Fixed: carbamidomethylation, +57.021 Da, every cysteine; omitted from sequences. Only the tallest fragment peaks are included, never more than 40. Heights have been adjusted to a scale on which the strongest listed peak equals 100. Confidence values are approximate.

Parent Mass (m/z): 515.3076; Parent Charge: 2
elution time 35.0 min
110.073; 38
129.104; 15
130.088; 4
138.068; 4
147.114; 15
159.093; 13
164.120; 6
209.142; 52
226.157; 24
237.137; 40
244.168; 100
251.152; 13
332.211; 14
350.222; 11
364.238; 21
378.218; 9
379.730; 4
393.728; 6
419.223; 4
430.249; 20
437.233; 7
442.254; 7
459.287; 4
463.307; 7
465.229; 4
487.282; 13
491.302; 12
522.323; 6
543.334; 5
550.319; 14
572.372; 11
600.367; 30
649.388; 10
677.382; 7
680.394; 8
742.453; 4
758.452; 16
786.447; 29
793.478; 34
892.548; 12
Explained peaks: 110.073 (imm H), 129.104 (y1-H2O), 130.088 (y1-NH3), 147.114 (y1), 159.093 (imm W), 209.142 (a2), 226.157 (y2-H2O), 237.137 (b2), 244.168 (y2), 251.152 (int LH), 332.211 (b3-H2O), 350.222 (b3), 364.238 (int LHL), 393.728 (b6²⁺), 430.249 (y3), 437.233 (int HLW), 442.254 (b7²⁺), 459.287 (a4), 463.307 (int VLHL), 487.282 (b4), 543.334 (y4), 550.319 (int LHLW), 572.372 (a5), 600.367 (b5), 680.394 (y5), 758.452 (a6), 786.447 (b6), 793.478 (y6), 892.548 (y7)
Assignment: HVLHLWPK
Confidence in the match: 99%
Theoretical neutral mass: 1028.5920 Da | Precursor mass error: +8.4 ppm | Bond coverage: 7 of 7 | Neutral mass: 1028.601 Da | Order not shown by the fragments: none

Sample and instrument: Taxonomy: Homo sapiens. The digest was prepared with trypsin. The fragmentation method was HCD.